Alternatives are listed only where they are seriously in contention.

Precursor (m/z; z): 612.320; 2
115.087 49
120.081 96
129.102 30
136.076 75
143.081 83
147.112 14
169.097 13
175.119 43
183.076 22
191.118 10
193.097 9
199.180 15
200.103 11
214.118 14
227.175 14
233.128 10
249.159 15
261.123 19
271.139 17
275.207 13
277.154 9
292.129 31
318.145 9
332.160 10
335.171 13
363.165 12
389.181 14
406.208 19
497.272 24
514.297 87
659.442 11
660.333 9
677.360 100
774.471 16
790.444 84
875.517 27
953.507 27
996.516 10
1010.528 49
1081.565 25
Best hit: AAAGYLYPLER (prob. 90%)
PTMs: none; Chemical formula: C57H86N14O16; Calculated mass: 1222.6346 Da; Matched intensity: 69%; Bonds covered: 7 of 10; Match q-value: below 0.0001; Protein match: FACT complex subunit Ssrp1 (Ssrp, Q05344); Stretches of unproven order: P8-E10
Peaks accounted for:
a2	115.087
Y immonium	136.076
b2	143.081
y1	175.119
int(AAG)	200.103
b3	214.118
int(YP-CO)	233.128
int(YL-CO)	249.159
int(YP)	261.123
b4	271.139
int(YL)	277.154
int(AGY)	292.129
int(AAGY)	363.165
y4-NH3	497.272
y4	514.297
y5-NH3	660.333
y5	677.360
y6	790.444
y7	953.507
y8	1010.528
y9	1081.565

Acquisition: Organism: Drosophila melanogaster. The enzyme used for digestion was trypsin. The instrument was Q Exactive, and the fragmentation method was HCD.